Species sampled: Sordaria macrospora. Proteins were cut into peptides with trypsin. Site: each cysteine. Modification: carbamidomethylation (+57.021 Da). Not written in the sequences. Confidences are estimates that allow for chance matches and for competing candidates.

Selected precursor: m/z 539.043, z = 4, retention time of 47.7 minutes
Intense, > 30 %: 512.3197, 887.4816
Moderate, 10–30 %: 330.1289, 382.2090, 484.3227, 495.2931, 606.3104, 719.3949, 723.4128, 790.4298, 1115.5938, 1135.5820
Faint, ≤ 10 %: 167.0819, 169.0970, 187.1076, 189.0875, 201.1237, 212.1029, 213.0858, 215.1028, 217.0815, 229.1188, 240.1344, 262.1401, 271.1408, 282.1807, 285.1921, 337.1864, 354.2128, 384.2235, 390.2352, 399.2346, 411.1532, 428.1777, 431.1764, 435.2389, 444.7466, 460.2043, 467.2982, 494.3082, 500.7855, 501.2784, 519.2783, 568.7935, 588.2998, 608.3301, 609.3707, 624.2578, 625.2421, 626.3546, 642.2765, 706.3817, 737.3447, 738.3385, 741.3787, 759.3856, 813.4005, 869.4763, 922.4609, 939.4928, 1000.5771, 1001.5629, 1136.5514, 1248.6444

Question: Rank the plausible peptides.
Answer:
* KGVNLPNTDVDLPALSEKDK - 0.99

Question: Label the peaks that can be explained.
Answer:
b2-17 169.10
y3-17^2 187.11
int(TD-28) 189.09
int(LS) 201.12
int(PN) 212.10
int(DV) 215.10
int(TD) 217.08
int(DL) 229.12
y2 262.14
int(GVN) 271.14
int(LPA) 282.18
b3 285.19
int(DVD) 330.13
b4-17 382.21
int(GVNL) 384.22
y3 390.24
b4 399.23
int(PNTD) 428.18
int(TDVD) 431.18
y8-18^2 435.24
int(SEKD) 460.20
a5 484.32
b5-18 494.31
b5-17 495.29
y9^2 500.79
b5 512.32
y4 519.28
y5-18 588.30
y5 606.31
b6 609.37
int(PALSEK) 626.35
int(PNTDVD) 642.28
b7-17 706.38
y6 719.39
b7 723.41
y7 790.43
y8-18 869.48
y8 887.48
b9-17 922.46
b9 939.49
y9 1000.58
y10 1115.59
b11-18 1135.58
b11-17 1136.55